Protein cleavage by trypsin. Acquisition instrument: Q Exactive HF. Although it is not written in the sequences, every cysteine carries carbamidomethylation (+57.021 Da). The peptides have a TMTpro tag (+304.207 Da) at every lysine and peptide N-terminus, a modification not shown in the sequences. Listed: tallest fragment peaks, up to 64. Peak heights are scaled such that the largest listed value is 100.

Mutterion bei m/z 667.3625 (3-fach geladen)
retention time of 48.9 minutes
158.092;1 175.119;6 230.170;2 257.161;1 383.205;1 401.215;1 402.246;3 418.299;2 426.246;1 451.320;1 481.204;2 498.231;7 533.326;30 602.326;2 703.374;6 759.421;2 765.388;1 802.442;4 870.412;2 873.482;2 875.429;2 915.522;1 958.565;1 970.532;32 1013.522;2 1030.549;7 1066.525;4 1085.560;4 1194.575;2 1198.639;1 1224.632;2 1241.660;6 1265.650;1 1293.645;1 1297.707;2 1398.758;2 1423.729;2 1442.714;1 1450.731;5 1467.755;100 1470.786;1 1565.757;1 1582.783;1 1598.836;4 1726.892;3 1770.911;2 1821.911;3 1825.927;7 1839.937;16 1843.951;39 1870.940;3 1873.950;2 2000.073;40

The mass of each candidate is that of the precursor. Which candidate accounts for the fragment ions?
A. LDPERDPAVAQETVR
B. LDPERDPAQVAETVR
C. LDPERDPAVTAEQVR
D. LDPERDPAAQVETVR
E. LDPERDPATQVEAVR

Candidate C. Count the b and y ions that match: 18 for A, 16 for B, 21 for C, 16 for D and 16 for E.

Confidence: confident, 99%
Fragment matches:
- y1 +R, 175.119
- y3 +QV, 402.246
- y5 +AE, 602.326
- y6 +T, 703.374
- y7 +V, 802.442
- y8 +A, 873.482
- y9 +P, 970.532
- y10 +D, 1085.560
- y11 +R, 1241.660
- y13 +PE, 1467.755
- y14 +D, 1582.783
- b1 +L, 418.299
- b2 +D, 533.326
- b4 +PE, 759.421
- b5 +R, 915.522
- b6 +D, 1030.549
- b8 +PA, 1198.639
- b9 +V, 1297.707
- b10 +T, 1398.758
- b12 +AE, 1598.836
- b13 +Q, 1726.892
- y1-NH3, 158.092
- y2-NH3, 257.161
- y11-NH3, 1224.632
- y13-NH3, 1450.731
- y14-NH3, 1565.757
- b6-NH3, 1013.522
- precursor, 2000.073
- int(PER), 383.205
- int(DPER), 498.231